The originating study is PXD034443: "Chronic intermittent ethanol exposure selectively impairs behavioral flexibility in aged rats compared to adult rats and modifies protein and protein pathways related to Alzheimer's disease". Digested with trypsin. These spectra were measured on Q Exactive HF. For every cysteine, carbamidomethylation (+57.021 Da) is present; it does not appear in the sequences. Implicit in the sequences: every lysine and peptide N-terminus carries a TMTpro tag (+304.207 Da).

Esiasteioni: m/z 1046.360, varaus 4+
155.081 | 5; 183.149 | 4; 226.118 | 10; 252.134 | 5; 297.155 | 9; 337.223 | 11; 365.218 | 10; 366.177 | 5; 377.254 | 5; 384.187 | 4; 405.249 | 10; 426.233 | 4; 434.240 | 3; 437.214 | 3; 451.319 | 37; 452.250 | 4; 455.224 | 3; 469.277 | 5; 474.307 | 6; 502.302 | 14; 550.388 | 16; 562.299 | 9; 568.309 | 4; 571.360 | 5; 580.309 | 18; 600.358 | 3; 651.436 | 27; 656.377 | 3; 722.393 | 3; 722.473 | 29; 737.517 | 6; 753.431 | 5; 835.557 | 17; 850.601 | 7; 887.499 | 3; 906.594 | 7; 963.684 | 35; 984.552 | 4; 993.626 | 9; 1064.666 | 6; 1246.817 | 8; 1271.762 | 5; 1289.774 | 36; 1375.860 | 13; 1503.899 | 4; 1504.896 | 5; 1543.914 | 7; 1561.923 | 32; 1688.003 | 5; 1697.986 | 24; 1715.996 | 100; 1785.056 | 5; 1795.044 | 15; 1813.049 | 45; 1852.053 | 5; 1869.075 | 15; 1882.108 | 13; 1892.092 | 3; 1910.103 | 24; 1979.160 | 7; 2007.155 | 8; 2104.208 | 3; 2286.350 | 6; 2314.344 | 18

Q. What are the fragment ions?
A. 451.319 y1 +K | 550.388 y2 +V | 651.436 y3 +T | 722.473 y4 +A | 835.557 y5 +L | 906.594 y6 +A | 993.626 y7 +S | 1064.666 y8 +A | 1289.774 y10 +PQ | 1869.075 y16 | 737.517 b1 +K | 850.601 b2 +L | 963.684 b3 +L | 1246.817 b5 +PW | 1375.860 b6 +E | 1504.896 b7 +E | 1561.923 b8 +G | 1715.996 b10 +PG | 1813.049 b11 +P | 1910.103 b12 +P | 2007.155 b13 +P | 2104.208 b14 +P | 2314.344 b16 +PL | 1271.762 y10-H2O | 1852.053 y16-NH3 | 1543.914 b8-H2O | 1697.986 b10-H2O | 1795.044 b11-H2O | 1892.092 b12-H2O | 1688.003 a10 | 1785.056 a11 | 1882.108 a12 | 1979.160 a13 | 2286.350 a16 | 155.081 GP internal | 226.118 QP internal | 252.134 PGP internal | 297.155 PQA internal | 365.218 PLPG internal | 384.187 PQAS internal | 405.249 PPPL internal | 426.233 PLSQ internal | 452.250 PGPLS internal | 455.224 PQASA internal | 502.302 PPPPL internal | 568.309 PQASAL internal | 580.309 PGPLSQ internal

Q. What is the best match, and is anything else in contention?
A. KLLPWEEGPGPPPPPLPGPLSQPQASALATVK (prob. 0.99)

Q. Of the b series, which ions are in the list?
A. b1, b2, b3, b5, b6, b7, b8, b10, b11, b12, b13, b14 and b16.

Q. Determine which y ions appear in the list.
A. y1, y2, y3, y4, y5, y6, y7, y8, y10 and y16.